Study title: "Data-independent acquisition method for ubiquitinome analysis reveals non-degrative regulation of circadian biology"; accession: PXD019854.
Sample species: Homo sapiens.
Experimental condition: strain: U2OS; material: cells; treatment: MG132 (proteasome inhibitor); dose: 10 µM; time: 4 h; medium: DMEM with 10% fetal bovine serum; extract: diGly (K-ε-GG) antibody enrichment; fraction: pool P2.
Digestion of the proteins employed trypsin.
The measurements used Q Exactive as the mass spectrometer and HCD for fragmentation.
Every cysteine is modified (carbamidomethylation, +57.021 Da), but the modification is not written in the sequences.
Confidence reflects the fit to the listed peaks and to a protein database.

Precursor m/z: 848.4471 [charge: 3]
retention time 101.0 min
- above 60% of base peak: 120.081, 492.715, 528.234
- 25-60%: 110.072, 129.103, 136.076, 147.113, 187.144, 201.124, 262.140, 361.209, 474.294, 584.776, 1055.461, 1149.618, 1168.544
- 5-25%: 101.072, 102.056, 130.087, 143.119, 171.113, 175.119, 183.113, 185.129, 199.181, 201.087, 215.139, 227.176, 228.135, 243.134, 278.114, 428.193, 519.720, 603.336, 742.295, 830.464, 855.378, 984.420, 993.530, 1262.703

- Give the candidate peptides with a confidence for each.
  NVHSSGCIEALLLGVYNLEIVDK
Probability: 0.99
Other possibilities: none

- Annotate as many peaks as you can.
  b10^2+ = 528.234 | b9^2+ = 492.715 | b10 = 1055.461 | y10 = 1149.618 | imm. Y = 136.076 | b11^2+ = 584.776 | y2 = 262.140 | imm. H = 110.072 | y1 = 147.113 | b11 = 1168.544 | y3 = 361.209 | y4 = 474.294 | y1-H2O = 129.103 | internal LL-CO = 199.181 | y8 = 993.530 | b7 = 742.295 | internal IE = 243.134 | imm. E = 102.056 | y1-NH3 = 130.087 | b8^2+ = 428.193 | b10-NH3^2+ = 519.720 | internal YN = 278.114 | internal IE-CO = 215.139 | y7 = 830.464 | internal LL = 227.176 | internal NL = 228.135 | internal EA = 201.087 | y11 = 1262.703 | internal LG-CO = 143.119 | y5 = 603.336 | b9 = 984.420 | internal LG = 171.113 | internal AL = 185.129 | b8 = 855.378

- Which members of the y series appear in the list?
  y1, y2, y3, y4, y5, y7, y8, y10 and y11.

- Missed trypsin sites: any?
  No missed cleavages.